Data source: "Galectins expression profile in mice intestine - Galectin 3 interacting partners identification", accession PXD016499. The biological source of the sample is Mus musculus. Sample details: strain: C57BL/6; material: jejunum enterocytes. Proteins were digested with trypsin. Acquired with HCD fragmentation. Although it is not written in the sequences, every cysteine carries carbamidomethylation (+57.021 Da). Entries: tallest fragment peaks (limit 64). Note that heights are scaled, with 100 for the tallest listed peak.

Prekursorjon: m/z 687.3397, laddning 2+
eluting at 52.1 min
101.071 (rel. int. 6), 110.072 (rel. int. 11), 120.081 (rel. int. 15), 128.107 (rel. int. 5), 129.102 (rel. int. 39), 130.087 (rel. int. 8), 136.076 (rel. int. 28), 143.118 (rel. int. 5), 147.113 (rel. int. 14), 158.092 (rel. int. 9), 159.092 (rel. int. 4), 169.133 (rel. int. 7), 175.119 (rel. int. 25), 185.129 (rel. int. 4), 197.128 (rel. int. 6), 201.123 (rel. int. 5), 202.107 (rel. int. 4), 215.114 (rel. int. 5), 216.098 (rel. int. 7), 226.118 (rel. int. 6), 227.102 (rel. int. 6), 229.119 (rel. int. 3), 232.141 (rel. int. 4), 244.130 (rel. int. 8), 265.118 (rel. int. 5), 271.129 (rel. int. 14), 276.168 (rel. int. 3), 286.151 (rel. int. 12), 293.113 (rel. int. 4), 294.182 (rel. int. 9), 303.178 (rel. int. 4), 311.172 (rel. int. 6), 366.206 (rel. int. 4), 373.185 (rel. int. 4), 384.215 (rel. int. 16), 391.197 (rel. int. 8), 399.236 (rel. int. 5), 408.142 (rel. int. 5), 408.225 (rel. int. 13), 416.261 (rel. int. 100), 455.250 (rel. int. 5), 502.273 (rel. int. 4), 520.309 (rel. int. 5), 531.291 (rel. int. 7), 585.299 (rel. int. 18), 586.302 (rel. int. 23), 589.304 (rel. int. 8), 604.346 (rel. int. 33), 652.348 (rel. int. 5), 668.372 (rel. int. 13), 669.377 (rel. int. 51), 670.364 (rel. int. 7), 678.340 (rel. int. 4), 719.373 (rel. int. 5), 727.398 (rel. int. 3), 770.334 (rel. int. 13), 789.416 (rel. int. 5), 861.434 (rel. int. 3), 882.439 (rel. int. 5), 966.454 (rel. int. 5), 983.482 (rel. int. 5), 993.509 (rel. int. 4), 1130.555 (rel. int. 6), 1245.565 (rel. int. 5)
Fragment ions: 147.113 [y1], 294.182 [y2], 408.225 [y3], 604.346 [y5], 719.373 [y6], 882.439 [y7], 983.482 [y8], 1130.555 [y9], 244.130 [b2], 391.197 [b3], 770.334 [b6], 966.454 [b8], 129.102 [y1-H2O], 130.087 [y1-NH3], 226.118 [b2-H2O], 227.102 [b2-NH3], 373.185 [b3-H2O], 678.340 [precursor-H2O(2+)], 311.172 [internal-PVN], 120.081 [imm(F)], 136.076 [imm(Y)]
Top hit: KDFTYDPVNFK
Estimated confidence: 0.99
Mods: none
Molecular formula: C65H92N14O19
Calculated monoisotopic mass: 1372.6663 Da
Cleavages seen: 8 of 10
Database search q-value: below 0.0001
Species: Mus musculus
Neutral mass: 1372.665 Da
Residues the ladder does not order: K1-D2, P7-V8